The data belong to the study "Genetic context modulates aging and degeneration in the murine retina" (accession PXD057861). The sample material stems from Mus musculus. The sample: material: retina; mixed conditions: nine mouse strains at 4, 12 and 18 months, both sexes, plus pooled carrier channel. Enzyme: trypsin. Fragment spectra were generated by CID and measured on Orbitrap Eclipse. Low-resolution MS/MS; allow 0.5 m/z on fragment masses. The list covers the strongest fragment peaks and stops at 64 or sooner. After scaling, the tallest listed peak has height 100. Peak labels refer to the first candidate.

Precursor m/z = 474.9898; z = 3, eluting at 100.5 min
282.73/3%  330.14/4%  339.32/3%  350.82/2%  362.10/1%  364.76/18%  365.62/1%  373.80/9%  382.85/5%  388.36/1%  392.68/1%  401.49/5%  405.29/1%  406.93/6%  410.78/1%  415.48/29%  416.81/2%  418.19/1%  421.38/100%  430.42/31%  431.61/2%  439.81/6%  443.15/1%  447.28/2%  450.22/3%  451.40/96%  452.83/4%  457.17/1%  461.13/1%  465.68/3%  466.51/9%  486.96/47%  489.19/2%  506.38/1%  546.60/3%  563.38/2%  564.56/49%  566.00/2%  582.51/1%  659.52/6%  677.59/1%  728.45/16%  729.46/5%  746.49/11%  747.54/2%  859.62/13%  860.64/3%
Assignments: y1 451.40, y2 564.56, y2++ 282.73, y3++ 339.32, y4++ 382.85, b5 746.49, b6 859.62, b6++ 430.42, b7++ 486.96, b5-H2O 728.45, b5-H2O++ 364.76, b6-H2O++ 421.38, b5++ or y4-H2O++ 373.80, b5-H2O 13C 729.46, b5 13C 747.54, b6 13C 860.64
Putative IDs:
- (+304.21)-LAVASLLK(+304.21) (likely, 70%)
- (+304.21)-QLLSIIK(+304.21) (long shot, 5%)
- (+304.21)-QILSILK(+304.21) (long shot, 5%)
- (+304.21)-QLLSLLK(+304.21) (long shot, 5%)
Observed mass: 1421.948 Da